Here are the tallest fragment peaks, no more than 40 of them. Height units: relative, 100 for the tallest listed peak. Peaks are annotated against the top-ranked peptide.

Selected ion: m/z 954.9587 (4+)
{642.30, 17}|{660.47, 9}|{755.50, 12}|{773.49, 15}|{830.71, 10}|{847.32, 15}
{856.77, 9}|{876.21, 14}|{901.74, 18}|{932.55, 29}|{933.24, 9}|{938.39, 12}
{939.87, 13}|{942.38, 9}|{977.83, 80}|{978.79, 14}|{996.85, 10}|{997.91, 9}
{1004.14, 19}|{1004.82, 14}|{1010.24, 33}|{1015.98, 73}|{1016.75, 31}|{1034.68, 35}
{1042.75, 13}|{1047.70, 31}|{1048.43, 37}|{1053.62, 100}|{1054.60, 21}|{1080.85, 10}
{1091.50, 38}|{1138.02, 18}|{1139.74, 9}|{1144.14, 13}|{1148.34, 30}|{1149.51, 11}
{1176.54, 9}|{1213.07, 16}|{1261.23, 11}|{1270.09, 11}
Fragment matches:
642.30: b6-H2O
773.49: b7
856.77: y15++
932.55: b17++
977.83: y17++ or y25+++
1015.98: y27+++
1053.62: b19++
1091.50: y19++
1148.34: y20++
1213.07: y21++
1270.09: y22++
Candidates: {"EC(+57.02)VDGVLGGNDYNENNINQWTASIVEQSITHLVK": "90%"}
Mods: carbamidomethylation on C2
Molecular formula: C163H254N46O58S
Monoisotopic mass: 3815.8061 Da
Share of listed intensity explained: 47%
Backbone bonds with an ion: 7 of 33
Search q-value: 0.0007
Organism: Mus musculus
Precursor neutral mass: 3815.806 Da
Order not shown by the fragments: E1-L7, G8-Y12, N16-I17, N18-Q19, W20-K34

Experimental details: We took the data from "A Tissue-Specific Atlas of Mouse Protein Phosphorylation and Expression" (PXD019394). Taxon: Mus musculus. Recorded for this sample: run type: fraction series; material: brain; extract: whole proteome, in-gel tryptic digest; fraction: 12. The proteins underwent trypsin digestion. Instrument: LTQ Orbitrap, CID. The fragment scans are low resolution (about ±0.5 m/z).